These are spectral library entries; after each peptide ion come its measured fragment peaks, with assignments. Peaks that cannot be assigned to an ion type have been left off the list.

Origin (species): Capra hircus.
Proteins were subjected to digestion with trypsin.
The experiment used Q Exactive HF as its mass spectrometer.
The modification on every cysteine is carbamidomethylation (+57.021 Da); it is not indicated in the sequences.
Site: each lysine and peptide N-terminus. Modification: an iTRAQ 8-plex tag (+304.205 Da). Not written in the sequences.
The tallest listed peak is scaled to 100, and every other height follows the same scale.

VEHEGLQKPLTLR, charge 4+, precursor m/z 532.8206
	110.071=100 imm H
	599.387=32 y5+
	404.277=27 b1+
	335.693=20 b3++
	175.119=17 y1+
	428.725=14 b5++
	102.055=12 imm E
	400.214=8 b4++
	505.324=8 a2+
	267.109=8 int EH
	665.432=6 y9++
	249.098=5 int EH-H2O
	101.071=5 imm Q
	376.283=5 a1+
	516.347=5 y6++
	729.943=4 y10++
	670.382=4 b3+
	389.251=4 y3+
	239.114=3 int EH-CO
	312.193=3 int PLT
ID confidence: almost certain